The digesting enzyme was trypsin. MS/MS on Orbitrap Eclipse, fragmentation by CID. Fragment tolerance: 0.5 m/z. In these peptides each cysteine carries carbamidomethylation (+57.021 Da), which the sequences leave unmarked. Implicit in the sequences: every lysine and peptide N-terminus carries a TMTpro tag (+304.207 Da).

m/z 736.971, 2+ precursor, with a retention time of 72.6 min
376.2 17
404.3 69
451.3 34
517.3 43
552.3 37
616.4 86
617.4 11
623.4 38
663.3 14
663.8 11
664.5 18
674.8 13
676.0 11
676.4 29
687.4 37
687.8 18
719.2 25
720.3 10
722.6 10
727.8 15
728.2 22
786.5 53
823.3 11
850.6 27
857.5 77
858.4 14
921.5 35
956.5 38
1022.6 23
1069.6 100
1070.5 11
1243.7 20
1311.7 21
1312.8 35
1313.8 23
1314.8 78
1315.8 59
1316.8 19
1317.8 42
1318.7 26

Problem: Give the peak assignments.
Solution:
451.3	y1 +K
552.3	y2 +T
623.4	y3 +A
786.5	y4 +Y
857.5	y5 +A
956.5	y6 +V
1069.6	y7 +L
404.3	b1 +V
517.3	b2 +L
616.4	b3 +V
687.4	b4 +A
850.6	b5 +Y
921.5	b6 +A
1022.6	b7 +T
376.2	a1
728.2	precursor-H2O++
617.4	b3 13C
858.4	y5 13C
1070.5	y7 13C

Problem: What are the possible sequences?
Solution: VLVAYATK (confidence 0.99)

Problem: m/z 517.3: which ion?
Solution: m/z 517.3 is b2: the first 2 residues (VL), charge 1+.

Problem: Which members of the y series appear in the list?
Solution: y1, y2, y3, y4, y5, y6 and y7.

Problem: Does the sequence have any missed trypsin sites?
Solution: There are none.

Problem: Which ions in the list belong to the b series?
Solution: b1, b2, b3, b4, b5, b6 and b7.